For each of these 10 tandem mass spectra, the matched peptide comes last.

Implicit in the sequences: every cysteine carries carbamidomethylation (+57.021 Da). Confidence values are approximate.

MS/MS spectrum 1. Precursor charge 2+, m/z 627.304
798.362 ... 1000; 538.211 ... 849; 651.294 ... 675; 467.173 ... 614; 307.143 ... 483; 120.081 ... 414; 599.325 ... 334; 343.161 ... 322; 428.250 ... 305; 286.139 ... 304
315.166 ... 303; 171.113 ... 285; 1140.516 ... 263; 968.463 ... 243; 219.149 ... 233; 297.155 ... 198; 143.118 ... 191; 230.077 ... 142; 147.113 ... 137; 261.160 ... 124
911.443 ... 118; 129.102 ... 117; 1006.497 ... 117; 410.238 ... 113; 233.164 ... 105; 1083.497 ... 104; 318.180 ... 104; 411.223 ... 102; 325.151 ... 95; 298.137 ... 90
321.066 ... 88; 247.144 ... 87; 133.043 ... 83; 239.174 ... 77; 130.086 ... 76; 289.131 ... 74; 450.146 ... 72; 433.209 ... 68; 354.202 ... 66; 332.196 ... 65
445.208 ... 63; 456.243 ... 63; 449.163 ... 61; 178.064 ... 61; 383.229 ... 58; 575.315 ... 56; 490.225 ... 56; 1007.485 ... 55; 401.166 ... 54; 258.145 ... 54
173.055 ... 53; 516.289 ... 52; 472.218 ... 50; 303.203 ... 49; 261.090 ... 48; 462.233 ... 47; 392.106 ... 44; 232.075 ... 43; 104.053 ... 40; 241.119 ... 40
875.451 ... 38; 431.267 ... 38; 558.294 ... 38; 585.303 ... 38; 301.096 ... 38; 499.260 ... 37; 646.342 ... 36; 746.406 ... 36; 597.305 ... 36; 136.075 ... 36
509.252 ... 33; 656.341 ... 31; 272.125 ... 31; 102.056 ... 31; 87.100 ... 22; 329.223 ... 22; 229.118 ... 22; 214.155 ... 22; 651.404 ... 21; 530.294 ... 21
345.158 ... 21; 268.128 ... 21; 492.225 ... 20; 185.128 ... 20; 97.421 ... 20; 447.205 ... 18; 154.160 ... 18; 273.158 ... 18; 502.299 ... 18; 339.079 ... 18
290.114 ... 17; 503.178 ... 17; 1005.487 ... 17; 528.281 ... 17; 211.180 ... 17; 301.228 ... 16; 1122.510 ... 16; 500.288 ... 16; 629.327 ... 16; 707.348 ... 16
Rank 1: LGDGLFLACCK - confident, 99%
Annotation:
798.362	y6
538.211	y4
651.294	y5
467.173	y3
307.143	y2
120.081	imm F
343.161	b4
428.250	a5
286.139	b3
315.166	a4
171.113	b2
1140.516	y10
968.463	y8
143.118	a2
230.077	GDG internal
147.113	y1
261.160	LF internal
911.443	y7
129.102	y1-H2O
233.164	LF-CO internal
1083.497	y9
318.180	GLF internal
325.151	b4-H2O
321.066	CC internal
133.043	imm C(cam)
130.086	y1-NH3
289.131	y2-H2O
450.146	y3-NH3
433.209	DGLF internal
332.196	FLA internal
456.243	b5
449.163	y3-H2O
258.145	a3
173.055	GD internal
392.106	ACC internal
232.075	AC internal
431.267	GLFL internal
585.303	b6-H2O
345.158	LAC internal
268.128	b3-H2O
492.225	FLAC internal
185.128	LA internal
290.114	y2-NH3
1122.510	y10-H2O

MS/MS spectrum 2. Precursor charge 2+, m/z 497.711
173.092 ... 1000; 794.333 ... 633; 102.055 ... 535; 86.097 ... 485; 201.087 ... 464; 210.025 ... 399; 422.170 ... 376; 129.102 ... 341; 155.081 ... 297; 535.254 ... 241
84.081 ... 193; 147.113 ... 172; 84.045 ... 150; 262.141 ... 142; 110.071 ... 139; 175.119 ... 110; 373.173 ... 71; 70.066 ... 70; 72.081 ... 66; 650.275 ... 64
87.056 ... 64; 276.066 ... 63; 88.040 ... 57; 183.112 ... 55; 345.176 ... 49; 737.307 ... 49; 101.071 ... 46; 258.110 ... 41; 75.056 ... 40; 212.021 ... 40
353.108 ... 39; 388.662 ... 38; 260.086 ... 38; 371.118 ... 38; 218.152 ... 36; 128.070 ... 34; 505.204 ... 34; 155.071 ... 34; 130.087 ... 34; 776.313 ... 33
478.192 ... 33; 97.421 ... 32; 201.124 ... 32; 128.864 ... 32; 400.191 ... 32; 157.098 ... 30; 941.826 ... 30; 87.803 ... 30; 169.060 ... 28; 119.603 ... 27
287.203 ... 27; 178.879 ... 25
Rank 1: AEGSDLCDK - confident, 99%
Annotation:
173.092	a2
794.333	y7
102.055	imm E
86.097	imm L/I
201.087	b2
422.170	y3
129.102	y1-H2O
535.254	y4
84.081	imm K-NH3
147.113	y1
84.045	imm E-H2O
262.141	y2
373.173	GSDL internal
650.275	y5
276.066	CD internal
88.040	imm D
737.307	y6
258.110	b3
388.662	y7-H2O^2+
260.086	GSD internal
130.087	y1-NH3

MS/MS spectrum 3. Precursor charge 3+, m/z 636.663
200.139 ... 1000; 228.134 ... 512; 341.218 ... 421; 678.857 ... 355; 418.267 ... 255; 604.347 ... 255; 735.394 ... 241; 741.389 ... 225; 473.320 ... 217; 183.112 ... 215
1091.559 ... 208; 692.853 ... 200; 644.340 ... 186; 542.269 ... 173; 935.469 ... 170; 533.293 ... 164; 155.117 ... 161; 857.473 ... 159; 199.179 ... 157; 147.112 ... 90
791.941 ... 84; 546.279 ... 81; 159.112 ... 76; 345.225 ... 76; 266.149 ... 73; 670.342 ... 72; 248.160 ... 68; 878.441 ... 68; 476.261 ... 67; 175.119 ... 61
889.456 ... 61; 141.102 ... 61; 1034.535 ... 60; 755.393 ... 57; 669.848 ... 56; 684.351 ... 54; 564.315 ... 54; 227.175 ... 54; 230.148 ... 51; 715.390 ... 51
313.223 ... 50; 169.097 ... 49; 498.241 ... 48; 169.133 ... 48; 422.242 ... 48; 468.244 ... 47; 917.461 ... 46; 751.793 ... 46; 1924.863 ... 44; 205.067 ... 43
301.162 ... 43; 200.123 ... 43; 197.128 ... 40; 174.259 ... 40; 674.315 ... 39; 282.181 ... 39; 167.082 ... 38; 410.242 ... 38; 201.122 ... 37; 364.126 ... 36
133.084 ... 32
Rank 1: NLLIS[Phospho]PVGVGHHAN[Deamidated]GLTK - confident, 99%
Annotation:
200.139	a2
228.134	b2
341.218	b3
678.857	y14-H3PO4^2+
418.267	y4
735.394	y15-H3PO4^2+
741.389	y7
1091.559	y11
644.340	y13^2+
935.469	y9
533.293	y5
199.179	LL-CO internal
147.112	y1
791.941	y16-H3PO4^2+
546.279	y11^2+
248.160	y2
878.441	y8
1034.535	y10
227.175	LL internal
230.148	y2-H2O
313.223	a3
169.133	PV-CO internal
468.244	y9^2+
917.461	y9-H2O
197.128	PV internal
410.242	PVGVG internal
201.122	y4-NH3^2+
364.126	S[Phospho]PV internal

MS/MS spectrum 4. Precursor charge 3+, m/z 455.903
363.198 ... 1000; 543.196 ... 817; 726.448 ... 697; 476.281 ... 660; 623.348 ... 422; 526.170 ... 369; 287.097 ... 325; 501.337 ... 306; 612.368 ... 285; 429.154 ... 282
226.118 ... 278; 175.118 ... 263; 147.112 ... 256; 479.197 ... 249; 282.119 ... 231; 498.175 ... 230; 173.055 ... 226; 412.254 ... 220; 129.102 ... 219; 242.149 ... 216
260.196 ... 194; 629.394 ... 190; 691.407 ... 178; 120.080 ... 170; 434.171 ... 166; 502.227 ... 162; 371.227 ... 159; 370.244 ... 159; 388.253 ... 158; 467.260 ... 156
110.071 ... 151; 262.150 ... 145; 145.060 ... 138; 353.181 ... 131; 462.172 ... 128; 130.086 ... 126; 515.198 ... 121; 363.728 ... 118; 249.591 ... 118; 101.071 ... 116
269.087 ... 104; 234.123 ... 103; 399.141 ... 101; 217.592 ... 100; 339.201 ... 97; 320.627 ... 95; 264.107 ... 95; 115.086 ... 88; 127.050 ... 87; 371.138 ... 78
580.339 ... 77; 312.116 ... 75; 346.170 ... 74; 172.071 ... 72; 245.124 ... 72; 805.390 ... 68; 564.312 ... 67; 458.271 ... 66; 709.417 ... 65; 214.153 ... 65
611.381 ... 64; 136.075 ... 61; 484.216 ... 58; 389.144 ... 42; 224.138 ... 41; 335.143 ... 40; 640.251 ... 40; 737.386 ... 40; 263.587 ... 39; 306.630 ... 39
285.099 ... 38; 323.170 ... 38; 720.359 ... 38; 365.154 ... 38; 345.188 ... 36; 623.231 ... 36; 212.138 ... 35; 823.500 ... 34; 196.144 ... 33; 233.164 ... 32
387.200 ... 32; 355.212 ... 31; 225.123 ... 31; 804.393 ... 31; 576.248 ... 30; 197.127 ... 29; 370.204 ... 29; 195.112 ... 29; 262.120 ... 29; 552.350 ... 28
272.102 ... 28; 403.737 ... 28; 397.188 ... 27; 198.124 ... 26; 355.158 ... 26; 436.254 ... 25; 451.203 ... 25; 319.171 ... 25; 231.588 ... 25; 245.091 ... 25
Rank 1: SGHM[Oxidation]NPPQIQLK - confident, 99%
Annotation:
543.196	b5
726.448	y6
526.170	b5-NH3
501.337	y4
612.368	y5-NH3
429.154	b4
147.112	y1
479.197	b5-CH4SO
282.119	b3
412.254	y7^2+
129.102	y1-H2O
260.196	y2
629.394	y5
371.227	y3-NH3
370.244	y3-H2O
388.253	y3
467.260	PQIQ internal
110.071	imm H
145.060	b2
130.086	y1-NH3
515.198	a5
363.728	y6^2+
101.071	imm Q
399.141	HM[Oxidation]N internal
339.201	PQI internal
320.627	b6^2+
264.107	b3-H2O
127.050	b2-H2O
580.339	PQIQL internal
312.116	b6-NH3^2+
564.312	PPQIQ internal
709.417	y6-NH3
640.251	b6
263.587	b5-NH3^2+
323.170	PPQ internal
365.154	b4-CH4SO
823.500	y7
355.212	y6-NH3^2+
576.248	b6-CH4SO
370.204	QIQ internal
272.102	b5^2+
403.737	y7-NH3^2+
436.254	PPQI internal

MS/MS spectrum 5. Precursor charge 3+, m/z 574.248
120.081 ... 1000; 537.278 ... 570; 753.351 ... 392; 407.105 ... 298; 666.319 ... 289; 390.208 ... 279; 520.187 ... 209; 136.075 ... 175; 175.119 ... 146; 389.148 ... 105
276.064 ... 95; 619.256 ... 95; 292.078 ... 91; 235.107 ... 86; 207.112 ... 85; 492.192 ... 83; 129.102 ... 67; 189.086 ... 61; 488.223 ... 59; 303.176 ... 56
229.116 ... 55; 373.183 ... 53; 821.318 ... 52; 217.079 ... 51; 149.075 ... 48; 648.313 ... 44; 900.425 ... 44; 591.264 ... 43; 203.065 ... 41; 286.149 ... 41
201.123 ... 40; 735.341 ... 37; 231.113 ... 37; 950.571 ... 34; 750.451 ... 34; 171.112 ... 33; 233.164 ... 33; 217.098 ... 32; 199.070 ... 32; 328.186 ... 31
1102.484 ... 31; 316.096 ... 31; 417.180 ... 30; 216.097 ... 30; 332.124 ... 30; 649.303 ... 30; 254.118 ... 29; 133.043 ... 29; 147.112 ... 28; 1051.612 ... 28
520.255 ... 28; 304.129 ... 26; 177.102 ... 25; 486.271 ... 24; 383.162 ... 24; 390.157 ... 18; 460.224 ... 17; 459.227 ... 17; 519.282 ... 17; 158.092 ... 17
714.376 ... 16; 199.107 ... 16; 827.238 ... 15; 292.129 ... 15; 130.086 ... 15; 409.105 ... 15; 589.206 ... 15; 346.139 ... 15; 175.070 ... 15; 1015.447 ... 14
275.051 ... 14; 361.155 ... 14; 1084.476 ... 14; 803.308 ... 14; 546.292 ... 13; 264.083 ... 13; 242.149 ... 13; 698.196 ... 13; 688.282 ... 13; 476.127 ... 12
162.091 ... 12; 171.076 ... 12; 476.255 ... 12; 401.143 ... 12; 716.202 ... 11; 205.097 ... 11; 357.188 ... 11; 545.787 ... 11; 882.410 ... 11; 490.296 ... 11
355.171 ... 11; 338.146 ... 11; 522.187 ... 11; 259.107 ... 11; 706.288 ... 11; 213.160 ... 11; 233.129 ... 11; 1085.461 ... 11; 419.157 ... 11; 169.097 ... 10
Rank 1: MCDLVSDFSEFSQR - confident, 99%
Annotation:
120.081	imm F
537.278	y4
753.351	y6
407.105	b3
666.319	y5
390.208	y3
520.187	b4
175.119	y1
389.148	CDL internal
276.064	CD internal
619.256	b5
292.078	b2
235.107	FS internal
207.112	FS-CO internal
492.192	a4
189.086	SE-CO internal
488.223	CDLV internal
303.176	y2
229.116	DL internal
373.183	y3-NH3
821.318	b7
217.079	SE internal
648.313	y5-H2O
900.425	y7
591.264	a5
203.065	SD internal
286.149	y2-NH3
201.123	DL-CO internal
735.341	y6-H2O
217.098	FS-H2O internal
199.070	SE-H2O internal
328.186	DLV internal
1102.484	y9
216.097	SQ internal
133.043	imm C(cam)
520.255	y4-NH3
390.157	CDL internal M+1
158.092	y1-NH3
175.070	SD-CO internal
1015.447	y8
1084.476	y9-H2O
803.308	b7-H2O
264.083	a2
688.282	b6-H2O
882.410	y7-H2O
706.288	b6
213.160	LV internal
1085.461	y9-NH3

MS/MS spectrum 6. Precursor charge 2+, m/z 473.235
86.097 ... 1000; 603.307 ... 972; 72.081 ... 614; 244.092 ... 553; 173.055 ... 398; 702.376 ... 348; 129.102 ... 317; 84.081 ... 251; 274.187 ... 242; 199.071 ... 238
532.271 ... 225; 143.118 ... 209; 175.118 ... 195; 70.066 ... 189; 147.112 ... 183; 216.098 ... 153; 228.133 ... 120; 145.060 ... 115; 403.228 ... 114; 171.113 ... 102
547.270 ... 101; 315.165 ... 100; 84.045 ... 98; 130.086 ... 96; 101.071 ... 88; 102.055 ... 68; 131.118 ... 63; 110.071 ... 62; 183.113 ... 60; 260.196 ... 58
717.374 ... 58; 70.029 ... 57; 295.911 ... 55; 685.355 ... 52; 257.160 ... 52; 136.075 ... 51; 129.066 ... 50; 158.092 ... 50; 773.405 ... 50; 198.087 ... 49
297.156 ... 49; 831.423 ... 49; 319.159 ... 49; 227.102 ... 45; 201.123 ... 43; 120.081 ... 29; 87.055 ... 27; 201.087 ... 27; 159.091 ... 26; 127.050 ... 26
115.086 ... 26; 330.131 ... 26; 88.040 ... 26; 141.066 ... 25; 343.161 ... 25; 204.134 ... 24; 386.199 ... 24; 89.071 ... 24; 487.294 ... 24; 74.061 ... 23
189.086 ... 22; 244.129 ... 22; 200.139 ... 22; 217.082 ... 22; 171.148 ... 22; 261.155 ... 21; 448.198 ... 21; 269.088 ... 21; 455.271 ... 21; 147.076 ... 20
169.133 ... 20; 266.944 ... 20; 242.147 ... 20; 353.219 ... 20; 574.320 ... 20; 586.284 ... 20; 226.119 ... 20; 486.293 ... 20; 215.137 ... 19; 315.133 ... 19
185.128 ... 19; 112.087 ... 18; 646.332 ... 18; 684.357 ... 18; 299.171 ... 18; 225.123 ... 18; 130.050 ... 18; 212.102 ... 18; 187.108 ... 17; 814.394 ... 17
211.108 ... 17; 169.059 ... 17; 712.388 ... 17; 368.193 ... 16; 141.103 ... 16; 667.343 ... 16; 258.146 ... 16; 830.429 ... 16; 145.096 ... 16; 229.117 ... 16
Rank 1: N[Deamidated]GAVAEEVR - confident, 99%
Annotation:
603.307	y5
72.081	imm V
244.092	b3
173.055	b2
702.376	y6
274.187	y2
532.271	y4
143.118	AV-CO internal
175.118	y1
216.098	a3
228.133	GAV internal
145.060	a2
403.228	y3
171.113	AV internal
315.165	a4
84.045	imm E-H2O
101.071	GA-CO internal
102.055	imm E
685.355	y6-NH3
257.160	y2-NH3
129.066	GA internal
158.092	y1-NH3
773.405	y7
201.123	EV-CO internal
201.087	AE internal
330.131	AEE internal
88.040	a1
343.161	b4
386.199	y3-NH3
242.147	AVA internal
586.284	y5-NH3
112.087	imm R-NH3
299.171	GAVA internal
211.108	EV-H2O internal
830.429	y8
229.117	EV internal

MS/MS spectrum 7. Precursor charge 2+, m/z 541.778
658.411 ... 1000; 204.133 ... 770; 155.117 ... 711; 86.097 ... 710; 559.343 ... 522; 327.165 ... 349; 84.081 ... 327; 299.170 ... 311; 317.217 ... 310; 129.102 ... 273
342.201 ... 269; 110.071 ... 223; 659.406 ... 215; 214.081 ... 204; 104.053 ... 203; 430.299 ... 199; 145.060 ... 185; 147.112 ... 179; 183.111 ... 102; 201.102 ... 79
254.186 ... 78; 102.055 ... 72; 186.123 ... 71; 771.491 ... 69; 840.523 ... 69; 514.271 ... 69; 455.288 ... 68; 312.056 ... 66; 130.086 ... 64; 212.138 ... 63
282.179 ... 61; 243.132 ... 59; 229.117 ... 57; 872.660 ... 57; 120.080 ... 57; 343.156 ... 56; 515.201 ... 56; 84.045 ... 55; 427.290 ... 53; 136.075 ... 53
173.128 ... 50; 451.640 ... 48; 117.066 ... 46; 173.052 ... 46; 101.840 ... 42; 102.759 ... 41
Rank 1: GSS[Phospho]LVEIK[Acetyl]K - fairly confident, 90% or GS[Phospho]SLVEIK[Acetyl]K - doubtful, 10%
Annotation (best match):
658.411	y5
86.097	imm L/I
559.343	y4
327.165	b4-H3PO4
84.081	imm K-NH3
317.217	y2
129.102	y1-H2O
342.201	LVE internal
659.406	y5 M+1
214.081	b3-H3PO4
430.299	y3
145.060	b2
147.112	y1
102.055	imm E
771.491	y6
840.523	y7-H3PO4
455.288	LVEI internal
312.056	b3
130.086	y1-NH3
243.132	EI internal
229.117	VE internal
84.045	imm E-H2O
117.066	a2

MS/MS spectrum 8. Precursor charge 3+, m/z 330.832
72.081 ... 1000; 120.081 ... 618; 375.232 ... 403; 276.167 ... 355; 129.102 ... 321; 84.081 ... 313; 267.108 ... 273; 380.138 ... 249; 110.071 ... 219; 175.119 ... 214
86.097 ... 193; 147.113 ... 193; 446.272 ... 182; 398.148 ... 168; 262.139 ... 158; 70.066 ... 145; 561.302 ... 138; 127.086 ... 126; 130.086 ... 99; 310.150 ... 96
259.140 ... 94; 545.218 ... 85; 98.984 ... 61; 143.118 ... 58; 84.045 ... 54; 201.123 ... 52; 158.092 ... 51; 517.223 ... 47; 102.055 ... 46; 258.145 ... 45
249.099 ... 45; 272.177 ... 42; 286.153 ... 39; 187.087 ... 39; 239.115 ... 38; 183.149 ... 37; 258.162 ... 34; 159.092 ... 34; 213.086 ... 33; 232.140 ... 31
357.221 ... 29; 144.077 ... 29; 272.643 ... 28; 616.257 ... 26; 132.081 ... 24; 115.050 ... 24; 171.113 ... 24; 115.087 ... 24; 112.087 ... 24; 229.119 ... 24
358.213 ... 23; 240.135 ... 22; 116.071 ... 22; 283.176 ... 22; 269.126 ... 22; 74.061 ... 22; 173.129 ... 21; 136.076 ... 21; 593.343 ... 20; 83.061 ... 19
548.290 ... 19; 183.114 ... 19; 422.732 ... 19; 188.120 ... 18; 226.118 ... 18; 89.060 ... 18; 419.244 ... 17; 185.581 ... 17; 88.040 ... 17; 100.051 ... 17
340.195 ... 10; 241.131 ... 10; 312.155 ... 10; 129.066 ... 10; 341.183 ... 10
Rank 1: HQ[Deamidated]MFAVTR - confident, 99%
Annotation:
72.081	imm V
120.081	imm F
375.232	y3
276.167	y2
267.108	b2
380.138	b3-H2O
110.071	imm H
175.119	y1
446.272	y4
398.148	b3
259.140	y2-NH3
545.218	b4
143.118	AV-CO internal
201.123	VT internal
158.092	y1-NH3
517.223	a4
249.099	b2-H2O
239.115	a2
357.221	y3-H2O
616.257	b5
171.113	AV internal
112.087	imm R-NH3
358.213	y3-NH3
74.061	imm T
173.129	VT-CO internal
593.343	y5
183.114	VT-H2O internal
188.120	y3^2+

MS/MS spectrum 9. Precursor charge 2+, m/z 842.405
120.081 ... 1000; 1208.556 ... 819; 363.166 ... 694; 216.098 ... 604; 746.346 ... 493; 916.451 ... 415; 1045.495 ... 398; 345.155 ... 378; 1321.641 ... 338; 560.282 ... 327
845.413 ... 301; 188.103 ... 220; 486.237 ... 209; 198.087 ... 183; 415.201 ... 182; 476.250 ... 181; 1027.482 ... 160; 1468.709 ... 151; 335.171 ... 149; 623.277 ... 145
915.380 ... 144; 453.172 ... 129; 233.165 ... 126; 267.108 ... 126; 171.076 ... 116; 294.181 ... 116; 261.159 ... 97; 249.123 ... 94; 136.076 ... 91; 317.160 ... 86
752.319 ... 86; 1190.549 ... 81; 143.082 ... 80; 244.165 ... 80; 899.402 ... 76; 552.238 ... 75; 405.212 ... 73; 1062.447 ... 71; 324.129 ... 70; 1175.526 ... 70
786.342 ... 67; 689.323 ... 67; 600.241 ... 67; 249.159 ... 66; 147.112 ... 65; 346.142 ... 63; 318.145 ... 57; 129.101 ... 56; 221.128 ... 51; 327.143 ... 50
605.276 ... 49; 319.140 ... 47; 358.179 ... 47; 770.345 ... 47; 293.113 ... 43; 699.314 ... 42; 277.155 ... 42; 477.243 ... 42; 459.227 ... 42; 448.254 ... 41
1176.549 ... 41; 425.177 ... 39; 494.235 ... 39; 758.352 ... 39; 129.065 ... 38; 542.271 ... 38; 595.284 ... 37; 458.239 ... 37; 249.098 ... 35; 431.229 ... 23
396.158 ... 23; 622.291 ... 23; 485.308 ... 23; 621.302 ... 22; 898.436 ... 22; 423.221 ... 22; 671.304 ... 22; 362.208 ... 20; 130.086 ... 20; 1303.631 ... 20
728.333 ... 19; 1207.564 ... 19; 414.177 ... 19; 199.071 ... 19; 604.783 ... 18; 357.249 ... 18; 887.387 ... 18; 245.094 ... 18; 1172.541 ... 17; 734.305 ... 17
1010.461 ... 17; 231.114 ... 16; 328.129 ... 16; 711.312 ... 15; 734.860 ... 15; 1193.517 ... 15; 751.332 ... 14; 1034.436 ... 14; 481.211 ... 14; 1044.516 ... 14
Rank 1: NTFLYQ[Deamidated]AVGEHEFK - confident, 99%
Annotation:
120.081	imm F
1208.556	y10
363.166	b3
216.098	b2
746.346	y6
916.451	y8
1045.495	y9
345.155	b3-H2O
1321.641	y11
560.282	y4
845.413	y7
188.103	a2
198.087	b2-H2O
476.250	b4
1027.482	y9-H2O
1468.709	y12
335.171	a3
453.172	GEHE internal
233.165	FL-CO internal
267.108	EH internal
294.181	y2
261.159	FL internal
249.123	TF internal
136.076	imm Y
1190.549	y10-H2O
405.212	y3-H2O
324.129	GEH internal
689.323	y5
147.112	y1
346.142	b3-NH3
129.101	y1-H2O
221.128	TF-CO internal
293.113	YQ[Deamidated] internal
277.155	y2-NH3
459.227	b4-NH3
448.254	a4
542.271	y4-H2O
458.239	b4-H2O
249.098	EH-H2O internal
622.291	b5-NH3
621.302	b5-H2O
898.436	y8-H2O
423.221	y3
362.208	TFL internal
130.086	y1-NH3
1303.631	y11-H2O
728.333	y6-H2O
414.177	HEF internal
199.071	b2-NH3
604.783	y10^2+
231.114	TF-H2O internal
734.860	y12^2+
751.332	b6-NH3

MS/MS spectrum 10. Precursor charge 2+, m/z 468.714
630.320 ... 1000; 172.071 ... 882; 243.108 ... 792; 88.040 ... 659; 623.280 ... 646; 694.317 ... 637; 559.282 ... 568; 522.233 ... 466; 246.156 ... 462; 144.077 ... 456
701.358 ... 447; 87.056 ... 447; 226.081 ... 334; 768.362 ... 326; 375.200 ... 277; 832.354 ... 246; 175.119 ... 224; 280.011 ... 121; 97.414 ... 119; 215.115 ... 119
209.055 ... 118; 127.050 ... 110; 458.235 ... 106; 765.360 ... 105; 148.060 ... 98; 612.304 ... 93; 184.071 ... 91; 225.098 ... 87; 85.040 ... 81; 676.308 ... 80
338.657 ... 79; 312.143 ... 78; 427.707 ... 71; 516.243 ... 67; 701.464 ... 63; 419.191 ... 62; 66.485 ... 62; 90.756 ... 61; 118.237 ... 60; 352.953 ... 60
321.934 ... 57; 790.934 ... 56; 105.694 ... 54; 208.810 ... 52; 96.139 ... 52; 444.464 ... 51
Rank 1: NGAATM[Oxidation]EAR - confident, 99%
Annotation:
630.320	y6-CH4SO
172.071	b2
243.108	b3
623.280	y5
694.317	y6
559.282	y5-CH4SO
522.233	y4
246.156	y2
144.077	a2
701.358	y7-CH4SO
87.056	a1
226.081	b3-NH3
375.200	y3
175.119	y1
215.115	a3
458.235	y4-CH4SO
765.360	y7
225.098	b3-H2O
676.308	y6-H2O
338.657	y6-H2O^2+
312.143	y5^2+

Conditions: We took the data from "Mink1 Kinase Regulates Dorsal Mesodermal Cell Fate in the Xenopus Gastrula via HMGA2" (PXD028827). Sample from Xenopus tropicalis. Instrument of acquisition: LTQ Orbitrap Elite.